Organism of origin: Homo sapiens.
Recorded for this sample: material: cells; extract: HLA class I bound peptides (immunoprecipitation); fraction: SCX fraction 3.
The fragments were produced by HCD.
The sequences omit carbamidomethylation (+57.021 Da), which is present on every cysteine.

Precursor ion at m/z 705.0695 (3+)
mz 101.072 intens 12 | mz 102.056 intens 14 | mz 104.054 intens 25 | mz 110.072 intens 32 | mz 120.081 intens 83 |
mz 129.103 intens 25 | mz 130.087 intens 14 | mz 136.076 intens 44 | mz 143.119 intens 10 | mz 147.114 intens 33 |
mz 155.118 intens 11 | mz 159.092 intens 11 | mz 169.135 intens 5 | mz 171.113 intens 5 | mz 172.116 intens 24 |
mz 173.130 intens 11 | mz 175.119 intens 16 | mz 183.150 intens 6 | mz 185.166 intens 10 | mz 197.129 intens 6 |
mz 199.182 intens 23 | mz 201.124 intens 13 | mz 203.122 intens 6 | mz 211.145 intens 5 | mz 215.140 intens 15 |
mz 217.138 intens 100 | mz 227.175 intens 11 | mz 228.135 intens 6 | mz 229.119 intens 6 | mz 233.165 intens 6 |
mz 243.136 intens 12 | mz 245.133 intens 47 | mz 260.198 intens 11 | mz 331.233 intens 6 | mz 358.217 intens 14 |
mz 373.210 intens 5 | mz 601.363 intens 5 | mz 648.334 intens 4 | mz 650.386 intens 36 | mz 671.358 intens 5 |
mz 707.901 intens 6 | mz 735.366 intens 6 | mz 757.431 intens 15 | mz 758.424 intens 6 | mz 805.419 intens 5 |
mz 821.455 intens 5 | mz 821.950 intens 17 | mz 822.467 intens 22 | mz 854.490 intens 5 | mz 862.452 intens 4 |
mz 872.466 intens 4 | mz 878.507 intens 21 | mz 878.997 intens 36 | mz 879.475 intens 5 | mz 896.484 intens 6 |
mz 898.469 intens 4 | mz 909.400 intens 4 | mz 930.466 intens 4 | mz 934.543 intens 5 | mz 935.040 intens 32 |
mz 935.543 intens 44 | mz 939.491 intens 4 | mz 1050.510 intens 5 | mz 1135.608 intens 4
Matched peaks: 147.114 = y1; 260.198 = y2; 331.233 = y3; 650.386 = y11++; 707.901 = y12++; 757.431 = y13++; 821.950 = y14++; 878.507 = y15++; 935.040 = y16++; 245.133 = b2; 358.217 = b3; 129.103 = y1-H2O; 130.087 = y1-NH3; 217.138 = a2; 102.056 = imm E; 104.054 = imm M; 935.543 = y16++ M+1
Match: MILLEVN(deam)NRIIEETLALK
Confidence in the match: 0.90
Also possible: MILLEVNN(deam)RIIEETLALK (0.05)
Monoisotopic mass: 2112.1864 Da
Precursor error: +0.1 ppm
Explained intensity: 46%
Cleavages seen: 9 of 17
Protein match: Actin-related protein 2/3 complex subunit 2 (ARPC2, O15144)
Location: 1-18
Organism: Homo sapiens
Precursor neutral mass: 2112.187 Da